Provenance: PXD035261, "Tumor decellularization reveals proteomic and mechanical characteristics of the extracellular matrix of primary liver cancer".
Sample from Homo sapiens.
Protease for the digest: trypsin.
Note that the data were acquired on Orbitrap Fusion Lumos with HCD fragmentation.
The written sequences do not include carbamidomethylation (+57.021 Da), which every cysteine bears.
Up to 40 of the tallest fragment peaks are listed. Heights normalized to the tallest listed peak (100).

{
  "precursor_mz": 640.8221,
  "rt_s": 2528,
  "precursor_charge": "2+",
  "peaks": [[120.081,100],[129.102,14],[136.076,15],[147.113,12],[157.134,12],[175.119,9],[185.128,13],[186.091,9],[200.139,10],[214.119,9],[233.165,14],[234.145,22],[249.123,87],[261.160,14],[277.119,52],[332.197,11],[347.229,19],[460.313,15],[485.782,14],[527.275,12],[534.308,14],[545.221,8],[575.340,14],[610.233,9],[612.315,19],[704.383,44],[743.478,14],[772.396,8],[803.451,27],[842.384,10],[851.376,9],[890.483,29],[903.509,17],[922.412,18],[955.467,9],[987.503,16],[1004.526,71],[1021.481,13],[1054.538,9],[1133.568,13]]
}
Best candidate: FENSVEDILSK
How sure: 0.99
Theoretical neutral mass: 1279.6296 Da; Precursor mass error: +0.0 ppm; Matched intensity: 64%; Bonds covered: 10 of 10; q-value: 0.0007; Source protein: Thrombospondin-2 (THBS2, P35442); Location: 213-223; Organism: Homo sapiens; Residues the ladder does not order: none
Fragment matches: 120.081 is imm(F); 129.102 is y1-H2O; 147.113 is y1; 234.145 is y2; 249.123 is a2; 277.119 is b2; 347.229 is y3; 460.313 is y4; 575.340 is y5; 704.383 is y6; 803.451 is y7; 890.483 is y8; 987.503 is y9-NH3; 1004.526 is y9; 1133.568 is y10